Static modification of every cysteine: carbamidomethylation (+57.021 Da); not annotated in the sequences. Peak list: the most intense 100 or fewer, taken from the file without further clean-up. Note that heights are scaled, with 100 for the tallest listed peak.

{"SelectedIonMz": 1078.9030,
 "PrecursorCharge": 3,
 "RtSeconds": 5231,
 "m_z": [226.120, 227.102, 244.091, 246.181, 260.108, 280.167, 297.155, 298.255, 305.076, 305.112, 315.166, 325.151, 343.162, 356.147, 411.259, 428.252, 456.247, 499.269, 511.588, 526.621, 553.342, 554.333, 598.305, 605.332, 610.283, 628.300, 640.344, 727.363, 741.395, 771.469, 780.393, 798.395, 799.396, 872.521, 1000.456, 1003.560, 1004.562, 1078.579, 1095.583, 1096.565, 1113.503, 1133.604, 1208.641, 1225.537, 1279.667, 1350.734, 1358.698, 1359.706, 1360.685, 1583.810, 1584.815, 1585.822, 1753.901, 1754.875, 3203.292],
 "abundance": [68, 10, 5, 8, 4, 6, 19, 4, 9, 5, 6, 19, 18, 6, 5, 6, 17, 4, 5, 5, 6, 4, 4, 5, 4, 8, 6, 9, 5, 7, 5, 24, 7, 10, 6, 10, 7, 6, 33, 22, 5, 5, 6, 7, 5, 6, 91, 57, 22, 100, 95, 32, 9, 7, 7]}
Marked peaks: 246.181 [y2+]; 771.469 [y7+]; 872.521 [y8+]; 1003.560 [y9+]; 1358.698 [y12+]; 1583.810 [y14+]; 1753.901 [y16+]; 244.091 [b3+]; 343.162 [b4+]; 456.247 [b5+]; 628.300 [b7+]; 727.363 [b8+]; 798.395 [b9+]; 1095.583 [b12+]; 1208.641 [b13+]; 1279.667 [b14+]; 1350.734 [b15+]; 428.252 [y8-NH3++]; 325.151 [b4-H2O+]; 610.283 [b7-H2O+]; 780.393 [b9-H2O+]; 315.166 [a4+]; 226.120 [internal PQ]; 227.102 [internal PE]; 260.108 [internal AMG]; 356.147 [internal PEE]; 411.259 [internal PTVL]; 799.396 [b9+ isotope]; 1004.562 [y9+ isotope]; 1359.706 [y12+ isotope]; 1584.815 [y14+ isotope]; 1585.822 [y14+ 2nd isotope]
Top candidate: EGGVLGDVAPTVLAAMGLPQPEEMTGQNLLVK
Confidence: 0.99
Calculated mass: 3233.6676 Da; Error: +6.1 ppm; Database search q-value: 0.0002; Organism: Sordaria macrospora; Precursor neutral mass: 3233.687 Da; Order not shown by the fragments: E1-G3, G6-D7, P10-V12, G17-L18, P19-Q20, P21-E23, G26-L30, V31-K32

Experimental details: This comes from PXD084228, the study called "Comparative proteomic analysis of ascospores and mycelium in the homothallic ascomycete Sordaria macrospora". The sample comes from Sordaria macrospora. Sample details: genotype: wild type; medium: SWG medium. The proteins had been digested by trypsin. How were the spectra acquired? On Q Exactive HF, using HCD.